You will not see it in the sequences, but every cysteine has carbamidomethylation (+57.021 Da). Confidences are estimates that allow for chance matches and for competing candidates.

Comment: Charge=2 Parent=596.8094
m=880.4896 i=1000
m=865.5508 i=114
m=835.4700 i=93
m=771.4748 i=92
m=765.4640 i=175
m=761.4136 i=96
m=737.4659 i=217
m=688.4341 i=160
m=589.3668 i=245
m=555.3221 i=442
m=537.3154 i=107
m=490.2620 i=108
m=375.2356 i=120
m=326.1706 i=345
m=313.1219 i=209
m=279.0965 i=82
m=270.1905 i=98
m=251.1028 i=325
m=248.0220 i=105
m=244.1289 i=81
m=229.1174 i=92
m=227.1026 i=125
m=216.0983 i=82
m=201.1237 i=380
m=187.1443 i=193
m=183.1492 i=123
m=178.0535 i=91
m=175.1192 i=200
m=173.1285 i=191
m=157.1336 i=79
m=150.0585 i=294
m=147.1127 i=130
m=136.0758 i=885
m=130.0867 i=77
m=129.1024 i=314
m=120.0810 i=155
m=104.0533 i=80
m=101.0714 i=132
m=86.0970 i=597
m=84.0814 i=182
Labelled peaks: immonium L/I at 86.10 | immonium M at 104.05 | immonium Y at 136.08 | y1 at 150.06 | int ID-CO at 201.12 | int ID at 229.12 | int DY-CO at 251.10 | b2 at 270.19 | int DY at 279.10 | y2 at 313.12 | int PID at 326.17 | b5-H2O at 537.32 | b5 at 555.32 | a7 at 737.47 | b7 at 765.46 | b8 at 880.49
Best candidate: RIPSTPIDYM (probable)
Modifications: none
Elemental formula: C53H85N13O16S
Theoretical neutral mass: 1191.5958 Da
Mass error: +7.1 ppm
Share of listed intensity explained: 62%
Backbone bonds with an ion: 5 of 9
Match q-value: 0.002
Species: Saccharomyces cerevisiae
Precursor neutral mass: 1191.604 Da
Peptide ends: one end was not made by the enzyme
Order not shown by the fragments: R1-I2, P3-T5, P6-I7

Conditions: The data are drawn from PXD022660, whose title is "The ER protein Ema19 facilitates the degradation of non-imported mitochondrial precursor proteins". The study's record names Chlamydomonas reinhardtii and Saccharomyces cerevisiae. Sample conditions: material: cell lysate; medium: full medium with 2% glucose; extract: GFP-Trap co-immunoprecipitation, on-bead tryptic digest. The peptides result from digestion with trypsin. The instrument in this experiment was Q Exactive HF. Peaks come from MaxQuant's processed lists, in which most multiply charged fragments are given as 1+.